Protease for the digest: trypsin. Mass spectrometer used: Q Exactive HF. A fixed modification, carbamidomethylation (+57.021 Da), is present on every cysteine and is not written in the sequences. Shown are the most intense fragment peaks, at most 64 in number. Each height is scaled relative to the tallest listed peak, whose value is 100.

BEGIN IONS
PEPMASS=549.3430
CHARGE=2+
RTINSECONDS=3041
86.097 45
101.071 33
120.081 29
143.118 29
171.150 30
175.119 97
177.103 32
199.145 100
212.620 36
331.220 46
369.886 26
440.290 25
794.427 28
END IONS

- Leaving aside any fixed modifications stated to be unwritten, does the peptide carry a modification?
  No, none to report.

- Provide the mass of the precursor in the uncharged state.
  Neutral mass: 1096.671 Da; formula: (m/z − 1.00728) × 2.

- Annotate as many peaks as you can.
  imm(L/I) at 86.10, imm(Q) at 101.07, a2 at 171.15, y1 at 175.12, b2 at 199.15, y2 at 331.22, b4 at 440.29

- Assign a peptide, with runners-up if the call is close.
  VVLQVLDRR 0.99

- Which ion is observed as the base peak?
  m/z 199.145 is due to b2, that is, the first 2 residues (VV), charge 1+.

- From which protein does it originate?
  Protein translocase subunit SecA (secA, A0A147F6V5, Microbacterium testaceum), residues 766 to 774 (other genes whose proteins hold it: 1).

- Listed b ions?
  b2 and b4.

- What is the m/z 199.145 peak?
  The peak at m/z 199.145 comes from b2, that is, the first 2 residues (VV), charge 1+.